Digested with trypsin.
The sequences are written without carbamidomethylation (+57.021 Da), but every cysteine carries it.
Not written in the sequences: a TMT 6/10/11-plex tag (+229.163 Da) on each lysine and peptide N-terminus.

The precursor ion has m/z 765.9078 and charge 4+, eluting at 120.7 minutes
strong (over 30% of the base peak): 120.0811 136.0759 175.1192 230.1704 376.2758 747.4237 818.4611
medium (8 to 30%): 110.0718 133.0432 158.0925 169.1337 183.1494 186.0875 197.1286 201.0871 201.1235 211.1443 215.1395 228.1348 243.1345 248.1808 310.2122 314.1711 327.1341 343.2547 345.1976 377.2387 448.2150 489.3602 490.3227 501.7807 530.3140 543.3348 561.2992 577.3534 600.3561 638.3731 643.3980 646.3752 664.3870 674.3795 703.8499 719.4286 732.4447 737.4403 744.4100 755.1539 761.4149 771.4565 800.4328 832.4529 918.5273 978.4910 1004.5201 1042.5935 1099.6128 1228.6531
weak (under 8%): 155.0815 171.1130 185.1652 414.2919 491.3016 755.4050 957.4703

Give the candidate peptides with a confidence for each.
LAEGFACGSGQVIAELEGPLASLLSGER (99%)

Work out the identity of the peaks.
Imm-F = 120.0811; intact tag = 230.1704; b5 = 747.4237; y1 = 175.1192; b6 = 818.4611; y7 = 761.4149; b4 = 600.3561; y11 = 1099.6128; y8 = 832.4529; y10 = 1042.5935; y4 = 448.2150; b1 = 343.2547; a5 = 719.4286; y5 = 561.2992; Imm-C(cam) = 133.0432; b7 = 978.4910; y12 = 1228.6531; y6 = 674.3795; y1-NH3 = 158.0925; int(IAE) = 314.1711; b3 = 543.3348; b2 = 414.2919